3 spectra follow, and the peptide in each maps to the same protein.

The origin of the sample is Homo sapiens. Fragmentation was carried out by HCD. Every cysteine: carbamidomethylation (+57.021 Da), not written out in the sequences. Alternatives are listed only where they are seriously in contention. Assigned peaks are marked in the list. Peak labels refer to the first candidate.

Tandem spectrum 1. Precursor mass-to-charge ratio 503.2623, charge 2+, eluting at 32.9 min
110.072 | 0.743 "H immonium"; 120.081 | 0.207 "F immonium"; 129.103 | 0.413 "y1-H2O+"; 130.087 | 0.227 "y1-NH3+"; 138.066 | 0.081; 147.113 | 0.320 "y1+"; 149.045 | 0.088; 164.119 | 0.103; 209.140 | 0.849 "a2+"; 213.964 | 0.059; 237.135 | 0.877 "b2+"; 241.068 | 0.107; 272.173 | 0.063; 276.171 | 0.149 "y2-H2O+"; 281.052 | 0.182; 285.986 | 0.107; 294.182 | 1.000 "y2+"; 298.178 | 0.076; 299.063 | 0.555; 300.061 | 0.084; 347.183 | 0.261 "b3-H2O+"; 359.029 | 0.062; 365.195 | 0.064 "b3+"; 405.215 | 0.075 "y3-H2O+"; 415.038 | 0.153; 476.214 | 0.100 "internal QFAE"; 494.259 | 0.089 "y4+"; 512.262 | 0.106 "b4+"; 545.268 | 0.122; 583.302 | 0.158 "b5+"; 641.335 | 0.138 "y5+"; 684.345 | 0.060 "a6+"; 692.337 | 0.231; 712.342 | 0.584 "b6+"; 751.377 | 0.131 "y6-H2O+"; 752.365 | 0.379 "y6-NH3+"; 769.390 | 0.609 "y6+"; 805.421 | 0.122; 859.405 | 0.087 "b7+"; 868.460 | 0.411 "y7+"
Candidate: HVQFAEFK [0.99]

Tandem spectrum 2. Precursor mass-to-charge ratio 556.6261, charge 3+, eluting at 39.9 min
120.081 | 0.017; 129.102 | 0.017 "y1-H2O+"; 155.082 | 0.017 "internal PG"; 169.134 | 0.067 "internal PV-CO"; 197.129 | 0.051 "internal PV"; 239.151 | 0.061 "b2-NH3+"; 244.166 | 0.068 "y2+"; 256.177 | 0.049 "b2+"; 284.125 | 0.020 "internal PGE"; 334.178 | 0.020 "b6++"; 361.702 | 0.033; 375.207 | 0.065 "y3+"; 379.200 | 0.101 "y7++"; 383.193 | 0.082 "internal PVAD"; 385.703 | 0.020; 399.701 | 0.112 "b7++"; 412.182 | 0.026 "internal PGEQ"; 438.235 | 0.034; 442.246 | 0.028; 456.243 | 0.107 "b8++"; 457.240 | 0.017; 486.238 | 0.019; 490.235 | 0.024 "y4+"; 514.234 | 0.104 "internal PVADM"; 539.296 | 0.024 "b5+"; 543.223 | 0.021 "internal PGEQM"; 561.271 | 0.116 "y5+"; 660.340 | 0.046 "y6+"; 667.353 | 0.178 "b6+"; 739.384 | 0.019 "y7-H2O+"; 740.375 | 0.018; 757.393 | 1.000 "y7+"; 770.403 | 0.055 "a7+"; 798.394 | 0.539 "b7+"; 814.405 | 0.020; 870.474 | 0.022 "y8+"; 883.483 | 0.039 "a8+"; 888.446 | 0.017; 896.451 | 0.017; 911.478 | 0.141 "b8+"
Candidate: VRPGEQMIPVADMPK [0.99]

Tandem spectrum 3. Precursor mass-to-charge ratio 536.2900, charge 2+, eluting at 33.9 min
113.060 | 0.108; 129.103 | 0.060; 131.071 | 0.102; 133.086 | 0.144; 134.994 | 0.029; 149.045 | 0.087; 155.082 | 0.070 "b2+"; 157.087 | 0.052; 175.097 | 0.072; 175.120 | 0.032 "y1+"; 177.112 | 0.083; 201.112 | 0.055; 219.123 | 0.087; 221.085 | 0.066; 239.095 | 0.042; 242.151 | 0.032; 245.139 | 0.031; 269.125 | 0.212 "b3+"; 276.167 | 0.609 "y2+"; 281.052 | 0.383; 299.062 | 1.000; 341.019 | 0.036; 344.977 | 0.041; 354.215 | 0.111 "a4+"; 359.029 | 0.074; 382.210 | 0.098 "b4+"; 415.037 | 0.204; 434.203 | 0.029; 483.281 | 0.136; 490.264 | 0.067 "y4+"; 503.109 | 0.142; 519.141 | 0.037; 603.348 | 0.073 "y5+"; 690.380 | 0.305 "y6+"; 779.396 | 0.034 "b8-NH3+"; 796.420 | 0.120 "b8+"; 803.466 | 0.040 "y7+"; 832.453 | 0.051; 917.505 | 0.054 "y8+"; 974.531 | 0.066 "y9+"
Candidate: PGNLSLVDTR [0.90]

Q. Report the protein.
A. Lysine-specific demethylase RSBN1L (RSBN1L, Q6PCB5).

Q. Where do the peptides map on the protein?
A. VRPGEQMIPVADMPK (521-535), HVQFAEFK (792-799), PGNLSLVDTR (819-828).

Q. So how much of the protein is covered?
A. The covered part amounts to 33 of 846 residues (4%).